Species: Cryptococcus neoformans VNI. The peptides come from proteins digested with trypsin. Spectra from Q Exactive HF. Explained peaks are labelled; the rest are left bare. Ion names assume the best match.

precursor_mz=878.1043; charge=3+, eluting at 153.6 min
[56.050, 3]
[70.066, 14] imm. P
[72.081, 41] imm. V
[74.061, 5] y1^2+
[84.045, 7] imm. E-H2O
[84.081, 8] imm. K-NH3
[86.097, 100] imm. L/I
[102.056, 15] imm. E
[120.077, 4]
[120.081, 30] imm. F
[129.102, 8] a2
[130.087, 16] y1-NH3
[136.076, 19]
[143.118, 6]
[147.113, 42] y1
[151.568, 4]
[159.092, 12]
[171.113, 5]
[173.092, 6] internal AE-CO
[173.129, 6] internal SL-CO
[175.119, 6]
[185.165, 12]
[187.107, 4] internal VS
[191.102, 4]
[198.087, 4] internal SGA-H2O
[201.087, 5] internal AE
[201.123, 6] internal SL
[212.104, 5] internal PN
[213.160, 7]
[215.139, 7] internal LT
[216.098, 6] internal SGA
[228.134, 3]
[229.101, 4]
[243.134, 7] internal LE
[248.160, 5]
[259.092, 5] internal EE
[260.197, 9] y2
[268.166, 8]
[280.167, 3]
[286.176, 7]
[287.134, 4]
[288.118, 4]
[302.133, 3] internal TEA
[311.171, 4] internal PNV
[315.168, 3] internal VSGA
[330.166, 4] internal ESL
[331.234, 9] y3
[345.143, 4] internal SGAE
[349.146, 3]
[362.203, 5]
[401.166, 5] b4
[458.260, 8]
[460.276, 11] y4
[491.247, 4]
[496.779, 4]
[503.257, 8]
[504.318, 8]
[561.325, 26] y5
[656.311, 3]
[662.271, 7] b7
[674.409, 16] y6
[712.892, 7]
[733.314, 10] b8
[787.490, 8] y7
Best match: VGDEGGFAPNVSGAEESLELLTEAIK (very likely)
Mods: none
Chemical formula: C114H182N28O43
Theoretical neutral mass: 2631.2916 Da
Bond coverage: 10 of 25
Organism: Cryptococcus neoformans
Neutral mass: 2631.291 Da
Termini: one end was not made by the enzyme